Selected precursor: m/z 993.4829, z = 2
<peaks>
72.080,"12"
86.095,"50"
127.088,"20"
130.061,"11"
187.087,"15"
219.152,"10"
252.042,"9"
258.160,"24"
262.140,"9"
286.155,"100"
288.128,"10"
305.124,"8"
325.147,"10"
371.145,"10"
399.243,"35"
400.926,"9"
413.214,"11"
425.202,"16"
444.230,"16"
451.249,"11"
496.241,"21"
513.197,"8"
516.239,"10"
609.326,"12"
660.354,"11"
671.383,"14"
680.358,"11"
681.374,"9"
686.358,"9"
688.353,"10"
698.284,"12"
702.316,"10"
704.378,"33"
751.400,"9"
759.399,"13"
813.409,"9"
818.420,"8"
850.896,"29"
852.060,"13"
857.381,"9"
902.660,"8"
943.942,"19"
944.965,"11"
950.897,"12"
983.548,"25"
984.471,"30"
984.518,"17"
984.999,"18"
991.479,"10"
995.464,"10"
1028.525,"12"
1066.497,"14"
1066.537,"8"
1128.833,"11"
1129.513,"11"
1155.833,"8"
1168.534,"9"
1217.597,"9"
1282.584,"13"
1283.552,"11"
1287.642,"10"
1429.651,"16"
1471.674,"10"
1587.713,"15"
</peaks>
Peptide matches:
- VWLGTFDTAEDAALAYDK, 0.99
Modifications: none
Elemental formula: C91H132N20O30
Calculated mass: 1984.9418 Da
Precursor error: +4.7 ppm
Residues whose order the peaks leave open: G4-T5, D7-T8, E10-D11, D17-K18
Peak identities: [(72.080, "imm(V)"), (86.095, "imm(L/I)"), (258.160, "a2"), (262.140, "y2"), (286.155, "b2"), (399.243, "b3"), (425.202, "y3"), (496.241, "y4"), (609.326, "y5"), (680.358, "y6"), (686.358, "b6-H2O"), (704.378, "b6"), (751.400, "y7"), (850.896, "y16^2+"), (943.942, "y17^2+"), (984.471, "precursor-H2O^2+"), (991.479, "b9"), (995.464, "y9"), (1066.497, "y10"), (1282.584, "y12"), (1429.651, "y13"), (1587.713, "y15")]

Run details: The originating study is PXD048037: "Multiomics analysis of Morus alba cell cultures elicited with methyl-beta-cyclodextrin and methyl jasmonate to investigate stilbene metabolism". Biological source: Morus alba. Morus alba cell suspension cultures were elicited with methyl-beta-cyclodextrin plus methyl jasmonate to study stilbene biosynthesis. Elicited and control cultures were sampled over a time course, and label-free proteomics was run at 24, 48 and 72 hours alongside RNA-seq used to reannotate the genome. Conditions of this sample: material: suspension culture cells; extract: total protein, phenol extraction, tryptic digest. The sample was digested using trypsin. MS instrument: 6550 iFunnel Q-TOF LC/MS | fragmentation: CID.